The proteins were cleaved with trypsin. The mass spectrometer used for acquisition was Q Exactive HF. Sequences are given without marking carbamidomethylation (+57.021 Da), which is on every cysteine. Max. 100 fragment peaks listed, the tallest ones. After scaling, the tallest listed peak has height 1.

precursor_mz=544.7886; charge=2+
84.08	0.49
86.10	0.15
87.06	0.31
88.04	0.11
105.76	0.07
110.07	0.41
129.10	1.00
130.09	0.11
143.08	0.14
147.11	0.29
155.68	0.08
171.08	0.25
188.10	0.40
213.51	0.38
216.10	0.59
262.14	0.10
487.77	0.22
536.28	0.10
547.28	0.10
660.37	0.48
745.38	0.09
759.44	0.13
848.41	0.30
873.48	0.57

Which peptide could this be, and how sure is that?
* NTNVLREDK (99%)

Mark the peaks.
imm(K-NH3) 84.08; imm(L/I) 86.10; a1 87.06; imm(D) 88.04; y1-H2O 129.10; y1-NH3 130.09; y1 147.11; a2 188.10; b2 216.10; y2 262.14; y8²⁺ 487.77; precursor-NH3²⁺ 536.28; y4 547.28; y5 660.37; y6 759.44; y7 873.48

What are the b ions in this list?
b2.